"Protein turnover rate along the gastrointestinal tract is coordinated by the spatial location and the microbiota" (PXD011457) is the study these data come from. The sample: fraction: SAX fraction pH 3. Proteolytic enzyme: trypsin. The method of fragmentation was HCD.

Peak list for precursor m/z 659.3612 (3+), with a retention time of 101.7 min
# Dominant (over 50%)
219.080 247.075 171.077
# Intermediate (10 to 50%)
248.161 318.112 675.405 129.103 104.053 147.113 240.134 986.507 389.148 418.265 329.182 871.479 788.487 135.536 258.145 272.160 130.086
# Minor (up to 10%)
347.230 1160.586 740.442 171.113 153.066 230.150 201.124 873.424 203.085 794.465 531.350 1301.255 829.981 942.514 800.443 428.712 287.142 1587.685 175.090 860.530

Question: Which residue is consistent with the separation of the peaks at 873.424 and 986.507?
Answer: The observed gap, 113.083, agrees with the residue mass of leucine or isoleucine (L/I), 113.084.

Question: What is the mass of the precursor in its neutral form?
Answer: In daltons, 1975.062, from (m/z − 1.00728) × 3.

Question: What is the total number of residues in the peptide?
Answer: The peptide is 19 residues long.

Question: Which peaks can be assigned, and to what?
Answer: y1 147.113, y2 248.161, y3 347.230, y4 418.265, y5 531.350, y7 675.405, y8 788.487, y15 2+ 794.465, y16 2+ 829.981, b2 247.075, b3 318.112, b4 389.148, b8 873.424, b9 986.507, y1-H2O 129.103, y1-NH3 130.086, y2-H2O 230.150, y4-NH3 2+ 201.124, a2 219.080, internal AV 171.113, internal MA-CO 175.090, internal MA 203.085, internal LGS-H2O 240.134, internal LGS 258.145, internal SLA 272.160, internal ALGS 329.182, immonium M 104.053

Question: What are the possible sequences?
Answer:
* DMAAVQRTLMALGSLAVTK: 0.99

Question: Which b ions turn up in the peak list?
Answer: b2, b3, b4, b8 and b9.

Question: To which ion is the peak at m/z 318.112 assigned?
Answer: m/z 318.112 is assigned as b3, that is, the first 3 residues (DMA), charge 1+.